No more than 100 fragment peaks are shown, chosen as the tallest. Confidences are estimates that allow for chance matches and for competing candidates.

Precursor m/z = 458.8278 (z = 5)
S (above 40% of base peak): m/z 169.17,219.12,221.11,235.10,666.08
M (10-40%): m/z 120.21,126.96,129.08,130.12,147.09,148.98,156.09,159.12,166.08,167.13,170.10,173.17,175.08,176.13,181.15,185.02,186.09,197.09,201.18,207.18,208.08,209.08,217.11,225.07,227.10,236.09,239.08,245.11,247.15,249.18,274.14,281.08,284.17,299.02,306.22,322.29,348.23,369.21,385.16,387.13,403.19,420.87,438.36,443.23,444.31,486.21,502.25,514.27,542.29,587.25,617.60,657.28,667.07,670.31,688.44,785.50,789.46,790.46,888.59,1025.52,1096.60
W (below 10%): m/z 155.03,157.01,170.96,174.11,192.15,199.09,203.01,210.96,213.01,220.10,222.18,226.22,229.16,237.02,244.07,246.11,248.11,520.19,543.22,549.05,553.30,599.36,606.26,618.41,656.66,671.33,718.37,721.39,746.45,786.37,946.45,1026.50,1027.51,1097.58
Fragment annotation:
y1 +K 147.09
y2 +H 284.17
y3 +T 385.16
y4 +T 486.21
y5 +T 587.25
y6 +T 688.44
y7 +T 789.46
y8 +V 888.59
y9 +H 1025.52
y10 +A 1096.60
y10++ 549.05
y11++ +H 617.60
y12++ +P 666.08
b2 +VF 247.15
b3 +T 348.23
b5 +GD 520.19
y1-H2O 129.08
y1-NH3 130.12
b2-H2O 229.16
b4-H2O 387.13
b5-H2O 502.25
b7-H2O 746.45
a2 219.12
immonium F 120.21
y7 M+1 790.46
y9 M+1 1026.50
y10 M+1 1097.58
Possible peptides: {"VFTGDEDPVPHAHVTTTTTHK": "high"}
Modified residues: none | Molecular formula: C100H152N28O34 | Intensity explained: 32% | Bond coverage: 15 of 20 | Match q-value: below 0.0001 | Precursor neutral mass: 2289.103 Da

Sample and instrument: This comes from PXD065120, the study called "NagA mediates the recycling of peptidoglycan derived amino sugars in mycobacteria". The biological source of the sample is Mycolicibacterium smegmatis. Recorded for this sample: material: whole cells; medium: Middlebrook 7H9; time: mid-exponential phase (OD600 0.8); genotype: nagA deletion mutant. For digestion, trypsin was used. The mass spectrometer was Orbitrap Fusion. Fragment m/z values are accurate only to about 0.5.